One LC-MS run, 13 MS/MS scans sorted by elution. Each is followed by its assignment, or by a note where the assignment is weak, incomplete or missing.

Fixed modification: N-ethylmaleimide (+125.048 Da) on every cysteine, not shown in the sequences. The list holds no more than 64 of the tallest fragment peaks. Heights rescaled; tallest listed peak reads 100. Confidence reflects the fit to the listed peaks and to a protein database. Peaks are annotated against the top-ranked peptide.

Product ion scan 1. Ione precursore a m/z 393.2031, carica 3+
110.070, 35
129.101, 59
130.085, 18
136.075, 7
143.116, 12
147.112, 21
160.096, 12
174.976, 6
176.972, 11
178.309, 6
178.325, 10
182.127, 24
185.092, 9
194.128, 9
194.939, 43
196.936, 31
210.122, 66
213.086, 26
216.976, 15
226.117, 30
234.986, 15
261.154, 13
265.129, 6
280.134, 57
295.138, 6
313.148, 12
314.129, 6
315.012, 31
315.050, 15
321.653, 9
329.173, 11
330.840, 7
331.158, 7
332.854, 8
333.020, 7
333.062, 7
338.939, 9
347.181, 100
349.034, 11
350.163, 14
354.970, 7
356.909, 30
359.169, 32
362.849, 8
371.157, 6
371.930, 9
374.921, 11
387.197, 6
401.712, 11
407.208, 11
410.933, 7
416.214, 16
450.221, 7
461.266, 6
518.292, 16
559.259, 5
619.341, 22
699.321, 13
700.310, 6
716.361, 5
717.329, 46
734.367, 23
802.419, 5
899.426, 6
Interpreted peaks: no ion series assigned
Leading candidate: none found

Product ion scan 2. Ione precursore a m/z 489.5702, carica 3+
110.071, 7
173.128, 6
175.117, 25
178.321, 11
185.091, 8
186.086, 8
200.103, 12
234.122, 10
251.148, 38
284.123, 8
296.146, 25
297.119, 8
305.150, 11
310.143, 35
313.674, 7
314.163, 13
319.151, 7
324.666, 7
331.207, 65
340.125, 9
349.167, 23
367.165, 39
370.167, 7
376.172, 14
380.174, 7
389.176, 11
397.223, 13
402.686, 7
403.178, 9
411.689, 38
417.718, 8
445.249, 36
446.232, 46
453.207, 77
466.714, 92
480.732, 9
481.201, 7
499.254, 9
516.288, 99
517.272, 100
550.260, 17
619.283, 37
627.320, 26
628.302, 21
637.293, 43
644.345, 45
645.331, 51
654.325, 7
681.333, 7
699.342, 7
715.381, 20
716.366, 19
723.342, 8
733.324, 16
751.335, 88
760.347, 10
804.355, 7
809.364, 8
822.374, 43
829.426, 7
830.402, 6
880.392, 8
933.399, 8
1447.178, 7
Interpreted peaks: 517.272 = y5, 466.714 = b9-H2O(2+), 751.335 = b7, 453.207 = b4, 331.207 = y3, 645.331 = y6, 446.232 = y4, 637.293 = b6, 822.374 = b8, 367.165 = b7-H2O(2+), 411.689 = b8(2+), 251.148 = b2, 619.283 = b6-H2O, 310.143 = b6-H2O(2+), 175.117 = y1, 628.302 = y6-NH3, 716.366 = y7, 550.260 = b5, 733.324 = b7-H2O, 376.172 = b7(2+), 200.103 = int. AQ, 403.178 = b8-NH3(2+), 340.125 = int. HSD, 723.342 = a7, 186.086 = int. NA, 185.091 = int. PS, 933.399 = b9-NH3, 699.342 = y7-NH3, 804.355 = b8-H2O, 402.686 = b8-H2O(2+), 319.151 = b6(2+), 110.071 = immonium H, 830.402 = y8
Leading candidate: IHSDPSNAQAN[+0.9840]GVR - 95%

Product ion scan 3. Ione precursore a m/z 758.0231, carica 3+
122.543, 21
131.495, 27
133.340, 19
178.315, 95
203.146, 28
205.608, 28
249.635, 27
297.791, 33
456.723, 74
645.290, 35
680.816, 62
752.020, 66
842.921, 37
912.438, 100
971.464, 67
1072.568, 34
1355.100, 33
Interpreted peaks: 912.438 = y9, 456.723 = y9(2+), 971.464 = y19(2+), 752.020 = prec-H2O(3+), 680.816 = b13(2+), 842.921 = y16(2+), 645.290 = b12(2+)
Leading candidate: DSQGAEHVVHTQAPPPSASNN[+0.9840]K - 40% / DSQGAEHVVHTQAPPPSASN[+0.9840]NK - 15%

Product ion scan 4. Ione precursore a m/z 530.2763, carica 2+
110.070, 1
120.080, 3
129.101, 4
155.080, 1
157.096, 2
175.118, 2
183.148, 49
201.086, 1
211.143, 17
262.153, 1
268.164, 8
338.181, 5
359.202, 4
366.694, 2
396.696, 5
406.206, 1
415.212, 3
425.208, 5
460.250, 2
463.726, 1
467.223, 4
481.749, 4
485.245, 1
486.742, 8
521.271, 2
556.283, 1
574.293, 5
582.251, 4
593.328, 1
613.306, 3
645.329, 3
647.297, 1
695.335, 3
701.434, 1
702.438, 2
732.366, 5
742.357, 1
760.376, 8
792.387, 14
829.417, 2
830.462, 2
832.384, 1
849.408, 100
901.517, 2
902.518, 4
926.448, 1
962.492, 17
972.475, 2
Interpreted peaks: 849.408 = y7, 183.148 = a2, 211.143 = b2, 962.492 = y8, 792.387 = y6, 268.164 = b3, 396.696 = y6(2+), 338.181 = y2, 425.208 = y7(2+), 467.223 = y3, 582.251 = y4, 481.749 = y8(2+), 695.335 = y5, 175.118 = y1, 521.271 = prec-H2O(2+), 832.384 = y7-NH3, 593.328 = b6, 155.080 = int. GP
Leading candidate: PIGPLDEYR - 99%

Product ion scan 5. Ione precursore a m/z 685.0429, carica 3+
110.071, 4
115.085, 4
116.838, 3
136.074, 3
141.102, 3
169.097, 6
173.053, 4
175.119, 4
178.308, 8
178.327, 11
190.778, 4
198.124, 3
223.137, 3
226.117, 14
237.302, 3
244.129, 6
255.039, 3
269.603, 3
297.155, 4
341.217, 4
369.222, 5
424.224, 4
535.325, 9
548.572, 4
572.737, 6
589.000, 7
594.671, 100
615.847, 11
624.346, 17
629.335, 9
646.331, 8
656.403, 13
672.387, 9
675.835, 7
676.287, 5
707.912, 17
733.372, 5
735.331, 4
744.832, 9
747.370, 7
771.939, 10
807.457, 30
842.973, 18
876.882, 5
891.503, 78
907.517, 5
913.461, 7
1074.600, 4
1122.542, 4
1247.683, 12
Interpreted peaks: 594.671 = y18(3+), 891.503 = y18(2+), 807.457 = y16(2+), 842.973 = y17(2+), 707.912 = y14(2+), 615.847 = y12(2+), 771.939 = y15(2+), 629.335 = b13-H2O(2+), 672.387 = y13(2+), 535.325 = y5, 244.129 = a3, 341.217 = y3, 173.053 = b2
Leading candidate: N[+0.9840]GVPAAQALAQRPTAAPPPPK - 90%

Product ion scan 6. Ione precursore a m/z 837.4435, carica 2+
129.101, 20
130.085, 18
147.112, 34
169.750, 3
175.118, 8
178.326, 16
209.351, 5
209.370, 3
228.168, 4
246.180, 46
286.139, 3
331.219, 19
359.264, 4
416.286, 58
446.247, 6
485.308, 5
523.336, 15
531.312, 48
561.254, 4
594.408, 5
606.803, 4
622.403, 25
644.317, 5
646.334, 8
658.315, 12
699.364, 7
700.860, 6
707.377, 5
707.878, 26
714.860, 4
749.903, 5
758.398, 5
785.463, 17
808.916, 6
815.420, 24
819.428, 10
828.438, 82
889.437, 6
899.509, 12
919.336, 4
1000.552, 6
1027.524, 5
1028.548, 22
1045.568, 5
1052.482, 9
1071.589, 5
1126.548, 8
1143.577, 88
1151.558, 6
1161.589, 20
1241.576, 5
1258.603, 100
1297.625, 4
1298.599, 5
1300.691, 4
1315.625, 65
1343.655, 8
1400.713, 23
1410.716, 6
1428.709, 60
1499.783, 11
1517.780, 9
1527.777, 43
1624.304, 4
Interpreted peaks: 1258.603 = b11, 1143.577 = b10, 828.438 = prec-H2O(2+), 1315.625 = b12, 1428.709 = b13, 416.286 = y4, 531.312 = y5, 246.180 = y2, 1527.777 = b14, 147.112 = y1, 622.403 = b6, 1400.713 = a13, 1028.548 = b9, 129.101 = y1-H2O, 130.085 = y1-NH3, 785.463 = b7, 523.336 = b5, 658.315 = b12(2+), 899.509 = b8, 1499.783 = y14-H2O, 1052.482 = y9, 1517.780 = y14, 646.334 = y6, 1126.548 = b10-NH3, 1000.552 = a9, 1151.558 = y10, 1241.576 = b11-NH3, 1298.599 = b12-NH3, 594.408 = a6, 1297.625 = b12-H2O, 714.860 = b13(2+), 359.264 = y3, 228.168 = y2-H2O, 286.139 = int. N[+0.9840]GI
Leading candidate: RGPLVVYNEDN[+0.9840]GIVK - 99%

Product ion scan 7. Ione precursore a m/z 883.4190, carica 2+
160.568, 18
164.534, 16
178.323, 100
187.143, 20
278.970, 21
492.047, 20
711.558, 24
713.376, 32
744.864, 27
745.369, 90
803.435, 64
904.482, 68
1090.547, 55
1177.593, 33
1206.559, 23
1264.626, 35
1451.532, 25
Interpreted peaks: 904.482 = y9, 803.435 = y8, 1264.626 = y12, 1177.593 = y11
Leading candidate: LSN[+0.9840]GESSWTGASAQLTR - 90%

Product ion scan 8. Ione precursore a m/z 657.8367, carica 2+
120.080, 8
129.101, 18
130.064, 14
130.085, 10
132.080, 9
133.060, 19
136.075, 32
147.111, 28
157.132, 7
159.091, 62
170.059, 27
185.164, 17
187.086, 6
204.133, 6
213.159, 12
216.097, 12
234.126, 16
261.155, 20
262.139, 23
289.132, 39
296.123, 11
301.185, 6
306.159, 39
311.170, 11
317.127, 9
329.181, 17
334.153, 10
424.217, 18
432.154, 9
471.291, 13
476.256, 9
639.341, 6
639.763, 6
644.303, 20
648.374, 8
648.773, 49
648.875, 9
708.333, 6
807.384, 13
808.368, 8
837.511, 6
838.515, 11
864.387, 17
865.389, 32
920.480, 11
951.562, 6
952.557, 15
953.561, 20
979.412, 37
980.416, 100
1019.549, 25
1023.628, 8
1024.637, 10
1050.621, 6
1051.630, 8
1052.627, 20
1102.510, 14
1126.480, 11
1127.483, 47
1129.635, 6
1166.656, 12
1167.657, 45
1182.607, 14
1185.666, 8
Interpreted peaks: 136.075 = immonium Y, 1019.549 = b10, 133.060 = y1, 185.164 = a2, 1102.510 = y10, 1182.607 = b11, 213.159 = b2, 311.170 = b6(2+), 296.123 = y2, 920.480 = b9
Leading candidate: LVVDGHAIDVYN - 50%

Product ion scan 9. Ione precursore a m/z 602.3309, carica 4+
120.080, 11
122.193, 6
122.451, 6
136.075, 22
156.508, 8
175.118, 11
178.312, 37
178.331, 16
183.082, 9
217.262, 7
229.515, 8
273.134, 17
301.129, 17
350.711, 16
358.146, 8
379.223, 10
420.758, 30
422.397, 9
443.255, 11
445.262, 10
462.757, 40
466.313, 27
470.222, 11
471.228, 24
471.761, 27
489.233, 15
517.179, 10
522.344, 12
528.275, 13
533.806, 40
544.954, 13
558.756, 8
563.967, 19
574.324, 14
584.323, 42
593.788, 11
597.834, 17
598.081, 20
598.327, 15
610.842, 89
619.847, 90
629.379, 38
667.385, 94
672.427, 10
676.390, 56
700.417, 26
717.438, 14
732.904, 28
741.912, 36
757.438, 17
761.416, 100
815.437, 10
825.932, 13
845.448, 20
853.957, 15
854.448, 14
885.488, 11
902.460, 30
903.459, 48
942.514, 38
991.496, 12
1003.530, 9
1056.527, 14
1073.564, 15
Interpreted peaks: no ion series assigned
Leading candidate: not identified

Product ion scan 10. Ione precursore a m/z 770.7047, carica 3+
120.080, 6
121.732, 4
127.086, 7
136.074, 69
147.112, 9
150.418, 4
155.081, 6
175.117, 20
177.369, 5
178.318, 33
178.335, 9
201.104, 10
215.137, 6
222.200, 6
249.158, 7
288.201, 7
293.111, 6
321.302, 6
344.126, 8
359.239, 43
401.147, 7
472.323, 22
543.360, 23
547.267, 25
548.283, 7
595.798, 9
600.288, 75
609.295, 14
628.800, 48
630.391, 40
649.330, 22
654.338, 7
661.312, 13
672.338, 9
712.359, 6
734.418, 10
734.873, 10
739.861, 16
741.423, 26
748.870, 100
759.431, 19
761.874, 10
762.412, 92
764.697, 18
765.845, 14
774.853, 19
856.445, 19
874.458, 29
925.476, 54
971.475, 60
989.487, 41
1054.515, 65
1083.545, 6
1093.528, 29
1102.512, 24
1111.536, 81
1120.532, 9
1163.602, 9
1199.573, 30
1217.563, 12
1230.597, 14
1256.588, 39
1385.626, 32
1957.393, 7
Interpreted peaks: no ion series assigned
Leading candidate: unidentified

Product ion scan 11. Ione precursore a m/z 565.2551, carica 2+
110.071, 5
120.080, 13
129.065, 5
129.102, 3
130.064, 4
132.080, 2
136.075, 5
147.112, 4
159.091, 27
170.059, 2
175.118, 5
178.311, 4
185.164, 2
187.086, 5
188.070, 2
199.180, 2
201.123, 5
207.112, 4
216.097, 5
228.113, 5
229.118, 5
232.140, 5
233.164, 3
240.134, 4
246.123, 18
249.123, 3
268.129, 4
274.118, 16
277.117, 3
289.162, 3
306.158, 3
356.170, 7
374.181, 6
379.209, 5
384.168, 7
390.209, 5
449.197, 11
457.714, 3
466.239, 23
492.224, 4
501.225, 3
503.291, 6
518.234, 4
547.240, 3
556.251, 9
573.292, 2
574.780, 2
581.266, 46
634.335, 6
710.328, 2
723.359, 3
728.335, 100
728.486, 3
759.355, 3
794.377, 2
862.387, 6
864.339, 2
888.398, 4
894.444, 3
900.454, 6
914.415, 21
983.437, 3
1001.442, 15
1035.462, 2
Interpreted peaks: 728.335 = y6, 581.266 = y5, 159.091 = immonium W, 466.239 = y4, 914.415 = y7, 246.123 = int. SW-CO, 274.118 = int. SW, 1001.442 = y8, 120.080 = immonium F, 449.197 = y7-NH3(2+), 556.251 = prec-H2O(2+), 384.168 = b4-H2O, 129.065 = b2, 216.097 = b3, 232.140 = y2, 379.209 = y3, 175.118 = y1, 492.224 = y8-H2O(2+), 457.714 = y7(2+), 501.225 = y8(2+), 983.437 = y8-H2O, 710.328 = y6-H2O
Leading candidate: GASWFN[+0.9840]SFGR - 99%

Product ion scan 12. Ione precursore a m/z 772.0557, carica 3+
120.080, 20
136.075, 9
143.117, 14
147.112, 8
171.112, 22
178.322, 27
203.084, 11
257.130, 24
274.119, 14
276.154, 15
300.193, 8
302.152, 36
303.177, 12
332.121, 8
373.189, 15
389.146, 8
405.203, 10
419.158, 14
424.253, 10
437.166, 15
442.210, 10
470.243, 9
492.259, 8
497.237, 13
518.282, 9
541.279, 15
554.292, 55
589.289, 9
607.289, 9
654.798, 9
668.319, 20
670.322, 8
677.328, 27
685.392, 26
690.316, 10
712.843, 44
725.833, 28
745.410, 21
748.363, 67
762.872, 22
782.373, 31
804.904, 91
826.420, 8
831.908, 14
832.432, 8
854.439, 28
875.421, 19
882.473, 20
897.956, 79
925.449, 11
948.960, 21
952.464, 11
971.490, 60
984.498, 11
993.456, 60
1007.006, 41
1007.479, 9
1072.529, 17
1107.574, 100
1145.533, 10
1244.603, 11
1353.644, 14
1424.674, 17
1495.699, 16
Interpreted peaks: 1107.574 = y11, 554.292 = y11(2+), 171.112 = b2, 745.410 = y7, 120.080 = immonium F, 882.473 = y8, 668.319 = y12(2+), 276.154 = y2, 143.117 = a2, 405.203 = y3, 518.282 = y4, 300.193 = int. SVL, 147.112 = y1
Leading candidate: VAM[+15.9949]AFSVLAACPGAHGAVLEEK at M+2 - 85%

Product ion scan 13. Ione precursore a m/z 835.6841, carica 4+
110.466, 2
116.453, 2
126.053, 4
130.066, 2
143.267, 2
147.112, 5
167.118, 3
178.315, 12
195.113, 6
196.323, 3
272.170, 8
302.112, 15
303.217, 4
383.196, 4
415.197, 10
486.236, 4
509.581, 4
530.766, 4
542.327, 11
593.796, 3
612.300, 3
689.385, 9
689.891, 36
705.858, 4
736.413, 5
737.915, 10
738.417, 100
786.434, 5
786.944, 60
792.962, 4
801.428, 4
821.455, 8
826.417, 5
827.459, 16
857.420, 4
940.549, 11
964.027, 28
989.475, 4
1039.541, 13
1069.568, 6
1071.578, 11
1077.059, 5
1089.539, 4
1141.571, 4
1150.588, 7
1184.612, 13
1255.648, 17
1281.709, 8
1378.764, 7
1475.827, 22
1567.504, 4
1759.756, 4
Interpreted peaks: 964.027 = b19(2+), 1039.541 = y9, 821.455 = b16(2+), 272.170 = y2, 1150.588 = b22(2+), 1077.059 = b21(2+), 736.413 = b14(2+), 792.962 = b15(2+), 1141.571 = b22-H2O(2+), 383.196 = y3-H2O, 593.796 = y10(2+)
Leading candidate: SRPQIFAPVHPVAALGLGDPEM[+15.9949]PEDLALEPR at M+1 - 60%

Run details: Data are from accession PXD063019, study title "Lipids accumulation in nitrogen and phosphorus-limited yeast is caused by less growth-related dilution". Organisms in this study: Yarrowia lipolytica and Rhodotorula toruloides. The sample: strain: IFO0880; material: cells; method: label-free data-dependent acquisition, Orbitrap Fusion Lumos. Proteins were digested with trypsin. The data were collected using HCD fragmentation.